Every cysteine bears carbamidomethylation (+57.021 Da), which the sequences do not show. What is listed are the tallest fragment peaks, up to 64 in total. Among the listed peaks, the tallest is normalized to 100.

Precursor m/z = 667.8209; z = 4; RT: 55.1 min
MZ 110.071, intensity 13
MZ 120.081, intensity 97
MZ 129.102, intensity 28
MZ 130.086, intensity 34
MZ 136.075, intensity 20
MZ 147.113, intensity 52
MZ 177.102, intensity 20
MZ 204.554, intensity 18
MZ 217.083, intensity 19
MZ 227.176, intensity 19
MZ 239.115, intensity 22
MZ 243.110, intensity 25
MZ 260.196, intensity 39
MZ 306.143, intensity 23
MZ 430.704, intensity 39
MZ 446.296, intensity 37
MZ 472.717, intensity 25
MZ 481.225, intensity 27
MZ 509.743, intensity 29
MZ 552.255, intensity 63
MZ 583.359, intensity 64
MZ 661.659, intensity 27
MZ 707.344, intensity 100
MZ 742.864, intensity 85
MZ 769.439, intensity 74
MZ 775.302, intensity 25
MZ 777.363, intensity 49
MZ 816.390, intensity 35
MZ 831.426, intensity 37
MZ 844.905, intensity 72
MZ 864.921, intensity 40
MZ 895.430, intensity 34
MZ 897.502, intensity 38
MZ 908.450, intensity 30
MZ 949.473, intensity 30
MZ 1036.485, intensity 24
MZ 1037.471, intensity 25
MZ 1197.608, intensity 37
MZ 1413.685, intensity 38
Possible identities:
1. NQTHAPQTTGFASEDNAQWHSVLK via the M+1 peak (good)
Modified residues: none
Molecular formula: C115H171N35O39
Theoretical neutral mass: 2666.2473 Da
Explained intensity: 76%
Cleavages seen: 15 of 23
Precursor neutral mass: 2667.254 Da (M+1 peak)
Residues whose order the peaks leave open: N1-Q2, T3-A5, P6-Q7, S13-E14, D15-A17, S21-V22
Peak labels:
y1+: 147.113
y2+: 260.196
y4+: 446.296
y5+: 583.359
y6+: 769.439
y7+: 897.502
y10+: 1197.608
y12+: 1413.685
y12++: 707.344
y13++: 742.864
y14++: 816.390
y15++: 844.905
y16++: 895.430
b2+: 243.110
b5+: 552.255
b7+: 777.363
b10+: 1036.485
y1-H2O+: 129.102
y1-NH3+: 130.086
b8-H2O++: 430.704
b10-H2O++: 509.743
int(SE): 217.083
int(TH): 239.115
imm H: 110.071
imm F: 120.081

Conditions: Derived from Toxoplasma gondii ME49. Sample conditions: strain: ME49; extract: in-gel tryptic digest. Protein cleavage by trypsin. Data were collected on Orbitrap Eclipse.